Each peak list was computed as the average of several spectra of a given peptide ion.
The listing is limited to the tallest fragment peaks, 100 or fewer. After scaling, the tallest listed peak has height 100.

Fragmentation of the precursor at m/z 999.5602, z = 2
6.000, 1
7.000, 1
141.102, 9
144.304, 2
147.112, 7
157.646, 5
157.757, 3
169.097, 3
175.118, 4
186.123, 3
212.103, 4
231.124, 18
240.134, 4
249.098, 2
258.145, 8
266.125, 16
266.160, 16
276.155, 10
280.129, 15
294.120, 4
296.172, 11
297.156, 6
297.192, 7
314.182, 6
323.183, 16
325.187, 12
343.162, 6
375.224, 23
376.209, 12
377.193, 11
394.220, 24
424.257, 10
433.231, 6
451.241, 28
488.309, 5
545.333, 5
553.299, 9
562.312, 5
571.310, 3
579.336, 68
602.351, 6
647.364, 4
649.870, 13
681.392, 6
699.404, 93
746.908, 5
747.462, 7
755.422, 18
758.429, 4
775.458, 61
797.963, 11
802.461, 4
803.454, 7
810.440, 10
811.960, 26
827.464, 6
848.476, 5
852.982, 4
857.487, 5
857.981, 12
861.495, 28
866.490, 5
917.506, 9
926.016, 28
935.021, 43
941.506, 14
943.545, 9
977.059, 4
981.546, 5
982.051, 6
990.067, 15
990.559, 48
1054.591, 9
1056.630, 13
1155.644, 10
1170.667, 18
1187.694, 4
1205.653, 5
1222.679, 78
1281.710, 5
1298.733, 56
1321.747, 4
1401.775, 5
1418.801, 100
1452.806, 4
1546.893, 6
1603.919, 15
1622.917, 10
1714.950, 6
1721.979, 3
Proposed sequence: KHQK[Carboxymethyl]PVPALNQPGGIVEK - secure, 99%
Elemental formula: C89H148N26O26
Theoretical neutral mass: 1997.1058 Da
Bonds covered: 15 of 17
Organism: Escherichia coli
Residues the ladder does not order: K1-H2, P7-A8
Annotation: 141.102 (internal-PA-CO), 147.112 (y1), 169.097 (internal-PA), 212.103 (internal-PGG), 258.145 (y2-H2O), 266.125 (internal-HQ), 266.160 (b2), 276.155 (y2), 325.187 (internal-PGGI), 375.224 (y3), 376.209 (b3-H2O), 377.193 (b3-NH3), 394.220 (b3), 424.257 (internal-PGGIV), 488.309 (y4), 545.333 (y5), 553.299 (internal-PGGIVE), 562.312 (b4-H2O), 602.351 (y6), 681.392 (y7-H2O), 699.404 (y7), 746.908 (b14-H2O++), 758.429 (b6-H2O), 803.454 (b15-H2O++), 810.440 (y8-NH3), 827.464 (y8), 852.982 (b16-H2O++), 857.981 (y16-H2O++), 917.506 (b17-H2O++), 941.506 (y9), 990.559 (parent-H2O++), 1054.591 (y10), 1205.653 (y12-NH3), 1222.679 (y12), 1281.710 (b11-H2O), 1321.747 (y13), 1401.775 (y14-NH3), 1418.801 (y14), 1714.950 (y16-H2O)

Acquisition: Origin (species): Escherichia coli. The fragments were produced by HCD.